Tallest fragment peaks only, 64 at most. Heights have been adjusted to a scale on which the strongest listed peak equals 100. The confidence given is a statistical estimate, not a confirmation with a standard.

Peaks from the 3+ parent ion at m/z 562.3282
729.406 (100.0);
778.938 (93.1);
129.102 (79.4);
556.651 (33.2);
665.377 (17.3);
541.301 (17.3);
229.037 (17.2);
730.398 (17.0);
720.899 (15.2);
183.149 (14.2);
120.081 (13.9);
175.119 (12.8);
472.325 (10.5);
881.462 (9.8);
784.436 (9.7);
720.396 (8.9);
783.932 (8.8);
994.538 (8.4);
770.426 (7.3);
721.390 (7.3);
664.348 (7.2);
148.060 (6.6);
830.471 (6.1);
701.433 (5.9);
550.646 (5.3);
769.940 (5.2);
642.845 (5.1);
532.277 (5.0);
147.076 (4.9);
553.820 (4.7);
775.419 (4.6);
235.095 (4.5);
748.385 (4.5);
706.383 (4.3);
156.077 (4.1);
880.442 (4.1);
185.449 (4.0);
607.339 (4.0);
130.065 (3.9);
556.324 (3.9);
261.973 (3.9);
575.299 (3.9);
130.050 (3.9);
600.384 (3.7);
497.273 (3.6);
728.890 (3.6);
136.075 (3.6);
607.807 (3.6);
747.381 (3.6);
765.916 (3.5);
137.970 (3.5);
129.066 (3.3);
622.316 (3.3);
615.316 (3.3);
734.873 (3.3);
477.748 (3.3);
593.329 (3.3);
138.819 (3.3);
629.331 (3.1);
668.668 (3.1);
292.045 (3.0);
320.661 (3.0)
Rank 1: KVQTRLEETQALLR (99%)
Formula: C72H129N23O23 | Explained intensity: 49% | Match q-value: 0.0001 | Source protein: Dynactin subunit 1 (DCTN1, Q14203) | Protein's organism: Homo sapiens | Precursor neutral mass: 1683.963 Da | Residues the ladder does not order: T4-E7
Interpreted peaks: 729.406: y12 2+, 778.938: y13 2+, 556.651: p-NH3 3+, 665.377: y11 2+, 720.899: y12-NH3 2+, 175.119: y1, 472.325: y4, 720.396: y12-H2O 2+, 770.426: y13-NH3 2+, 830.471: y7, 701.433: y6, 769.940: y13-H2O 2+, 642.845: b11 2+, 607.339: b10 2+, 556.324: p-H2O 3+, 600.384: y5

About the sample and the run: The specimen is from Homo sapiens. Recorded for this sample: material: frontal cortex; clinical group: Alzheimer's disease. Protease for the digest: Lys-N. Which instrument and fragmentation? Orbitrap Eclipse and HCD.